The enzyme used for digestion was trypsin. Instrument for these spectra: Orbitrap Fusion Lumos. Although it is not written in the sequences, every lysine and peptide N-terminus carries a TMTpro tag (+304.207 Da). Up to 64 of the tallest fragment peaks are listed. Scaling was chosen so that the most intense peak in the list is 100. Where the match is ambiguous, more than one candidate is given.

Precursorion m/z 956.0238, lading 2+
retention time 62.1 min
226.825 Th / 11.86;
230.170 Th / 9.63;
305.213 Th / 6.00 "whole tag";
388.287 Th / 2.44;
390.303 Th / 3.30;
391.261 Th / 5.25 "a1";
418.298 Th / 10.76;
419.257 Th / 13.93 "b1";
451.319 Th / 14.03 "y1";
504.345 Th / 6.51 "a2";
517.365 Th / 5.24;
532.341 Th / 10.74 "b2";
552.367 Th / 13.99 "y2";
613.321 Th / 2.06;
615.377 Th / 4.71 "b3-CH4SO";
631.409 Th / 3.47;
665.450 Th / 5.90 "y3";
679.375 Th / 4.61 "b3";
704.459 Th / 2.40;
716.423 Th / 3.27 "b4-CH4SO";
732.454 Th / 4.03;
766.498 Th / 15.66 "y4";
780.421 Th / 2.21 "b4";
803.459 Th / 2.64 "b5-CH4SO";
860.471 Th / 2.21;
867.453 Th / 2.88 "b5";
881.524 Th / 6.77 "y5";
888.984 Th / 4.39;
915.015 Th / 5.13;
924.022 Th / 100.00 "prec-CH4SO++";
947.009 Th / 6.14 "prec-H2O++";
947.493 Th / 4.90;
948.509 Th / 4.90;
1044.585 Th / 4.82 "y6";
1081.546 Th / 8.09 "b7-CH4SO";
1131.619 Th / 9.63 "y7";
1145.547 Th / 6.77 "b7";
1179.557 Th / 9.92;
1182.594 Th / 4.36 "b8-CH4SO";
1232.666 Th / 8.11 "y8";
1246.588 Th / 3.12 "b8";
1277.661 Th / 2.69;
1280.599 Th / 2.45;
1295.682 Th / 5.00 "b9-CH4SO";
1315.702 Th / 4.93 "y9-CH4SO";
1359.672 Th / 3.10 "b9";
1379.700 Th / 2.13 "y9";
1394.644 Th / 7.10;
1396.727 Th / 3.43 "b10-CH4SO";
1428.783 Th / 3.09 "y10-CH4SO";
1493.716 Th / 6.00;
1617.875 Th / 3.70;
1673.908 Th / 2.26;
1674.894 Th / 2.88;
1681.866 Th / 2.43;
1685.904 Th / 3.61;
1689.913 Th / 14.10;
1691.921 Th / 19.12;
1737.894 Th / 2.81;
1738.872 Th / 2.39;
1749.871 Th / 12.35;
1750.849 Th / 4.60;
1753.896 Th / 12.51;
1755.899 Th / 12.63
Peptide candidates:
- NLM[+15.9949]TSYDTLTK, probability 99%
Modified residues: oxidation on M3
Theoretical neutral mass: 1910.0316 Da
Intensity explained: 59%
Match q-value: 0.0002
Stretches of unproven order: none